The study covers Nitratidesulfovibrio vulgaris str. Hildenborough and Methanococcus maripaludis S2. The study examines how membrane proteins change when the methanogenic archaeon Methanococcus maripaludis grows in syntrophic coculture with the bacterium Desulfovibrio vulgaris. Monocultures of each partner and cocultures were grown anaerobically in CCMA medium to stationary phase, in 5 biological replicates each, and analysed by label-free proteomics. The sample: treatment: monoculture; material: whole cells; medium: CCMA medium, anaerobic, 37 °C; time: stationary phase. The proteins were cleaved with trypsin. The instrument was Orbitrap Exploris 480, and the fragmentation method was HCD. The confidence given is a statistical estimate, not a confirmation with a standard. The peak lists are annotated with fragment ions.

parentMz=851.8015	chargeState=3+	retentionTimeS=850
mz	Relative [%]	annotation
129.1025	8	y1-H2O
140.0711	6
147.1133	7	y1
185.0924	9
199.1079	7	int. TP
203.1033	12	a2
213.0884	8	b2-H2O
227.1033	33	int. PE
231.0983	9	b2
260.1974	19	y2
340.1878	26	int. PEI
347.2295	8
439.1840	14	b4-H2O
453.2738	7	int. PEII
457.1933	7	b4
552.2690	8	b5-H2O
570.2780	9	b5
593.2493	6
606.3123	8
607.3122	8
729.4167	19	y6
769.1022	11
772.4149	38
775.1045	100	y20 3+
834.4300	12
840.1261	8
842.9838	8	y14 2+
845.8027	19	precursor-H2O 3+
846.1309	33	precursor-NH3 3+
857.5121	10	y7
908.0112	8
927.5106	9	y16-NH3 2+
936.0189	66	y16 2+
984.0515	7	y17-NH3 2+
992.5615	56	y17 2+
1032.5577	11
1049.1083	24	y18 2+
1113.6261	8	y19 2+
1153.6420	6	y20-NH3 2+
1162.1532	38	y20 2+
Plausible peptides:
1. ETPEIIGEENKTNLKKPEKDLK (prob. 0.90)
Modifications: none; Theoretical neutral mass: 2552.3697 Da; Error: +5.1 ppm; Source protein: Signal recognition particle receptor FtsY (ftsY, Q6LZE6); Protein positions: 36-57; Organism: Methanococcus maripaludis; Observed mass: 2552.383 Da